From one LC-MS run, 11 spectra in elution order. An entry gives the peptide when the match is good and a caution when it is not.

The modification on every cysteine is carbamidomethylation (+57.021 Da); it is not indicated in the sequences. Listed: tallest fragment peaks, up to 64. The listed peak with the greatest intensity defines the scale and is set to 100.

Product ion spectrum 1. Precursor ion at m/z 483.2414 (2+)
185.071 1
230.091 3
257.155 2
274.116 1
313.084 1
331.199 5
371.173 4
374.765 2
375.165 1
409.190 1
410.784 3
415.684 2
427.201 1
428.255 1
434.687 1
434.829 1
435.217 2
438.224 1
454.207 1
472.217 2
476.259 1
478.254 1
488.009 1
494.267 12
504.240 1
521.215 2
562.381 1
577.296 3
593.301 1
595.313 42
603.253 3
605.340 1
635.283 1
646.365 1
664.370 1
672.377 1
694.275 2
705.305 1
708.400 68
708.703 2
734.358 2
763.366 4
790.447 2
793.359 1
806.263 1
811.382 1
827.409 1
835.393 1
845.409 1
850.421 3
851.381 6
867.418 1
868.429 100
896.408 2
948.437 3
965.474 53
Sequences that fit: {"PCLTYGVR": "99%"}
From protein: Peptidase M20 dimerisation domain-containing protein (PDIGIT_LOCUS6745, A0A9W4XUT8)
Fragment annotation: 230.091 a(2); 257.155 y(2)-NH3; 371.173 b(3); 375.165 int CLT; 454.207 b(4)-H2O; 472.217 b(4); 476.259 y(4)-H2O; 494.267 y(4); 595.313 y(5); 635.283 b(5); 708.400 y(6); 850.421 y(7)-H2O; 868.429 y(7)

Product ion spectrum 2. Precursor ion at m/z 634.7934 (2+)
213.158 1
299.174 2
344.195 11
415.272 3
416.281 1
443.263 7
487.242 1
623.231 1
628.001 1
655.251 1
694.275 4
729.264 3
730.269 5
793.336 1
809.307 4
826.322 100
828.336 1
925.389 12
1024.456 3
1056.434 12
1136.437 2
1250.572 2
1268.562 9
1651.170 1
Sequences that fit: {"LVMVPGGGHCGAN": "90%"}
From protein: Carboxylic ester hydrolase (PDIGIT_LOCUS9791, A0A9W4UKR8) | Peptide ends: one end was not made by the enzyme
Fragment annotation: 213.158 b(2); 344.195 b(3); 415.272 a(4); 443.263 b(4); 729.264 y(8); 809.307 y(9)-NH3; 826.322 y(9); 925.389 y(10); 1056.434 y(11)

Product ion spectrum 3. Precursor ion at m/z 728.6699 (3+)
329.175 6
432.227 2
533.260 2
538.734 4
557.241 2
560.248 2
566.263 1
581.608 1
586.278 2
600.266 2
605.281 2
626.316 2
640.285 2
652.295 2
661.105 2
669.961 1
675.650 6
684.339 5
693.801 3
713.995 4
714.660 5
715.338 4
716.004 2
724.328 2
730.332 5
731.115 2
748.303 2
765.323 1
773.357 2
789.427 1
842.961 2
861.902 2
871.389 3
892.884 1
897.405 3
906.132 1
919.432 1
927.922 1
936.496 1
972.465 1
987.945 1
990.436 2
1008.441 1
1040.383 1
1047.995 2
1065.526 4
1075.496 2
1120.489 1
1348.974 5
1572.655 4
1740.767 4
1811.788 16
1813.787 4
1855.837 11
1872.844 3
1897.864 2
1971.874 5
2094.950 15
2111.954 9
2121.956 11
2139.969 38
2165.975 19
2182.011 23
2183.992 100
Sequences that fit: {"APAAEAEKPAEPAEETPAAPAAA with an aluminium ion in place of three protons (+23.958 Da); the site is not settled": "40%"}
Fragment annotation: 329.175 y(4); 533.260 b(11)^2+; 640.285 b(7); 693.801 b(14)^2+; 892.884 b(18)^2+; 919.432 b(10)-NH3; 936.496 b(10); 1008.441 y(21)^2+; 1047.995 b(22)^2+; 1065.526 b(11); 1855.837 b(19); 2094.950 b(22); 2183.992 p

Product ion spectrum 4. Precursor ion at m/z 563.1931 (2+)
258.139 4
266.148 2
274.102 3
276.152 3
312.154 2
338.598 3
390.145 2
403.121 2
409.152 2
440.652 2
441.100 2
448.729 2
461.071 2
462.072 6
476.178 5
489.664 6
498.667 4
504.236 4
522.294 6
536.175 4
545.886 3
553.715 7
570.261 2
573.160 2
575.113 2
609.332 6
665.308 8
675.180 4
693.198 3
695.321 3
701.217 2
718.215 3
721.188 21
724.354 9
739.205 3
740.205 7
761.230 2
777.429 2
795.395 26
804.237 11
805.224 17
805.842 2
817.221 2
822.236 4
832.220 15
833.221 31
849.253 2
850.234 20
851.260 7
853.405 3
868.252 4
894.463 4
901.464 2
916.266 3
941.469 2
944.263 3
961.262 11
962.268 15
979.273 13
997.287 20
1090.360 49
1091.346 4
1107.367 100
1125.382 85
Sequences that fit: unassigned

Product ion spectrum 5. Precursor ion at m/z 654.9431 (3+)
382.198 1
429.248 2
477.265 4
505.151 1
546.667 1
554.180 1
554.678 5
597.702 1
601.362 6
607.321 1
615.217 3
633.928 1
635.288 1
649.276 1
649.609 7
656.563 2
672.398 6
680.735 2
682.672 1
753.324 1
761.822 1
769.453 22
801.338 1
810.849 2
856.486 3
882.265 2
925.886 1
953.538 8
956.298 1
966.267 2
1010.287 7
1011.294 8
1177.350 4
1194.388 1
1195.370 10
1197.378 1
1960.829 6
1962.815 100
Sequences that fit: {"TGGEPQEEEPSPAGGVGALK, carrying an iron(III) ion in place of three protons (+52.911 Da) at an undetermined site": "40%"}
Fragment annotation: 477.265 y(11)^2+; 601.362 y(7); 649.276 p-NH3^3+; 672.398 y(8); 769.453 y(9); 856.486 y(10); 953.538 y(11); 1010.287 b(9); 1011.294 b(9) 13C; 1177.350 b(11)-NH3; 1194.388 b(11); 1962.815 p

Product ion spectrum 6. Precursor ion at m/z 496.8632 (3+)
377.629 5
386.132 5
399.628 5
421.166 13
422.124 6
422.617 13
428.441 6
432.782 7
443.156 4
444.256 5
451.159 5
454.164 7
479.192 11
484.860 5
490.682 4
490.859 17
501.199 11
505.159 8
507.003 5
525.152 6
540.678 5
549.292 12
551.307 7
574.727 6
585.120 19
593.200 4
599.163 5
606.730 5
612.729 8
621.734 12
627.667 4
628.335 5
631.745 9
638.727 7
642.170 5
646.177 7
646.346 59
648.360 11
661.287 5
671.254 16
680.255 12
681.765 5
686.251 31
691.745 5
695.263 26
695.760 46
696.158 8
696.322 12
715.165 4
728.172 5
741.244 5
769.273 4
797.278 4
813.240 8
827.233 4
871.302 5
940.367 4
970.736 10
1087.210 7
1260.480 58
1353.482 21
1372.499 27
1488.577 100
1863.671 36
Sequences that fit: {"VEEMVSDPSSSLR with an iron(III) ion in place of three protons (+52.911 Da) (unlocalised)": "40%"}
Fragment annotation: 444.256 y(4)-H2O; 451.159 y(8)^2+; 490.859 p-H2O^3+; 549.292 y(5); 621.734 y(11)-H2O^2+; 628.335 y(6)-H2O; 646.346 y(6); 686.251 y(12)-H2O^2+; 695.263 y(12)^2+; 1260.480 y(11); 1372.499 y(12)-NH3; 1488.577 p

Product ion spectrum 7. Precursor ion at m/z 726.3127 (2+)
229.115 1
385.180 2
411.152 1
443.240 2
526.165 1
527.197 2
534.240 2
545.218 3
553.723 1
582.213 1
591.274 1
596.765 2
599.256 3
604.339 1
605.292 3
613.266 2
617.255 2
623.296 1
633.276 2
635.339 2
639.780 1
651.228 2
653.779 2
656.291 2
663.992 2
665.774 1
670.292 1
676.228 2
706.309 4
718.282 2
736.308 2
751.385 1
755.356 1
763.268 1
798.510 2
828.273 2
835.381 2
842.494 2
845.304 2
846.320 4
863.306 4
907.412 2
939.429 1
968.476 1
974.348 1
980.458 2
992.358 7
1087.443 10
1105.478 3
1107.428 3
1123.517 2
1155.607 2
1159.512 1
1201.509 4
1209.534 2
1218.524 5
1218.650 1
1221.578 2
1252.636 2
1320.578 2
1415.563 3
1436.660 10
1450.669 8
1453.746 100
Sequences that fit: {"EQSEACGTEIISQ": "85%"}
From protein: Thioredoxin reductase (PDIGIT_LOCUS5199, A0A9W4XKS2) | Peptide ends: one end was not made by the enzyme
Fragment annotation: 545.218 b(5); 845.304 b(8)-H2O; 907.412 y(8); 974.348 b(9)-H2O; 992.358 b(9); 1201.509 b(11)-NH3; 1218.524 b(11)

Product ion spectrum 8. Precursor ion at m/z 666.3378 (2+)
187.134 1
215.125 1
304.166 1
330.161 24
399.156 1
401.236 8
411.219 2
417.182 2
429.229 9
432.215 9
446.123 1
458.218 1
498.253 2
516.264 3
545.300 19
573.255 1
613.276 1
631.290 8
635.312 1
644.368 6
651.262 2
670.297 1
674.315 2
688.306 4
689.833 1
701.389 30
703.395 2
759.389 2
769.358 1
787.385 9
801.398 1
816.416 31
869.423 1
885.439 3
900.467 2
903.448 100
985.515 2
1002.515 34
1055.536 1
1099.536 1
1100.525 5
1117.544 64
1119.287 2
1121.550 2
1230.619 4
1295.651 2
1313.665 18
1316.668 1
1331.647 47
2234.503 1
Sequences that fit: {"TLDVSDGVLQER": "99%"}
From protein: Glucose-methanol-choline oxidoreductase N-terminal domain-containing protein (PDIGIT_LOCUS3265, A0A9W4U8Q6) | Peptide ends: one end was not made by the enzyme
Fragment annotation: 330.161 b(3); 401.236 a(4); 411.219 b(4)-H2O; 429.229 b(4); 432.215 y(3); 498.253 b(5)-H2O; 516.264 b(5); 545.300 y(4); 613.276 b(6)-H2O; 631.290 b(6); 644.368 y(5); 670.297 b(7)-H2O; 688.306 b(7); 701.389 y(6); 759.389 a(8); 769.358 b(8)-H2O; 787.385 b(8); 816.416 y(7); 885.439 y(8)-H2O; 900.467 b(9); 903.448 y(8); 1002.515 y(9); 1099.536 y(10)-H2O; 1100.525 y(10)-NH3; 1117.544 y(10); 1230.619 y(11)

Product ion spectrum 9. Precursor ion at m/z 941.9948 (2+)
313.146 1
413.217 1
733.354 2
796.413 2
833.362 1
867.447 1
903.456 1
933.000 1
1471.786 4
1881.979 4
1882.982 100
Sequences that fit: {"PSQVPTSVALAVQQSGASR": "90%"}
From protein: RRM domain-containing protein (PDIGIT_LOCUS10392, A0A9W4XX87)
Fragment annotation: 313.146 b(3); 733.354 y(7); 796.413 b(8); 867.447 b(9); 903.456 y(9); 933.000 p-H2O^2+; 1471.786 y(15); 1882.982 p

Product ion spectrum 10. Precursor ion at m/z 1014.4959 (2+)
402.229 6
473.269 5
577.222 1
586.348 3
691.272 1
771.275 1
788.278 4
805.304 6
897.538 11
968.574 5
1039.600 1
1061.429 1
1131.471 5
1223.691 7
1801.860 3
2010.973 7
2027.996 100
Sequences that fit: {"GFQDENNPSAAPTLLAPSAK": "90%"}
From protein: Meiotically up-regulated protein Msb1/Mug8 domain-containing protein (PDIGIT_LOCUS4572, A0A9W4UC31) | Peptide ends: one end was not made by the enzyme
Fragment annotation: 402.229 y(4); 473.269 y(5); 577.222 b(5); 586.348 y(6); 691.272 b(6); 788.278 b(7)-NH3; 805.304 b(7); 897.538 y(9); 968.574 y(10); 1039.600 y(11); 1131.471 b(11); 1223.691 y(13); 2027.996 p

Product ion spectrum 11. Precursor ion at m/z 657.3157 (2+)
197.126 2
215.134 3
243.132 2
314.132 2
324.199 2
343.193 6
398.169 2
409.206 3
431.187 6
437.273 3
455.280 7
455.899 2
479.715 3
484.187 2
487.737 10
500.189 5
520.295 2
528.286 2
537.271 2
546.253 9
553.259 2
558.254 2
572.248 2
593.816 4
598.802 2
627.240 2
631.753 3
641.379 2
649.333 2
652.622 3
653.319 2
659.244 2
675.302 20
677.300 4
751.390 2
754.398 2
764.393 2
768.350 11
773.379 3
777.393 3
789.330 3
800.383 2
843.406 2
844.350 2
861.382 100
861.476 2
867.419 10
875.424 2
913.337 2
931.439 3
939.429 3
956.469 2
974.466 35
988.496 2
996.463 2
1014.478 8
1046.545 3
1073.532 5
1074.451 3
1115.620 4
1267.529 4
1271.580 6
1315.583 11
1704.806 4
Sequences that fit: {"LGEFVDDYTVR": "80%"}
Fragment annotation: 520.295 y(4)-H2O; 528.286 b(5)-H2O; 653.319 y(5); 768.350 y(6); 867.419 y(7); 996.463 y(8)-H2O; 1014.478 y(8)

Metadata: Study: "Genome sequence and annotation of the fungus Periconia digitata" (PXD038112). Source organism: Periconia digitata. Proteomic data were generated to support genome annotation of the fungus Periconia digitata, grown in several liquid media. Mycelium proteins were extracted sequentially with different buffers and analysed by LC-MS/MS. Mycelium ground in liquid nitrogen, sequential Tris/NaCl/urea/guanidine extraction, reduction, alkylation, trypsin digestion, C18 cleanup; nanoUHPLC timsTOF Pro PASEF DDA, Aurora C18 column, 57 min gradient. The sample: strain: Y3 (CNCM I-4278); material: mycelium. The peptides result from digestion with trypsin. The mass spectrometer used for acquisition was timsTOF Pro.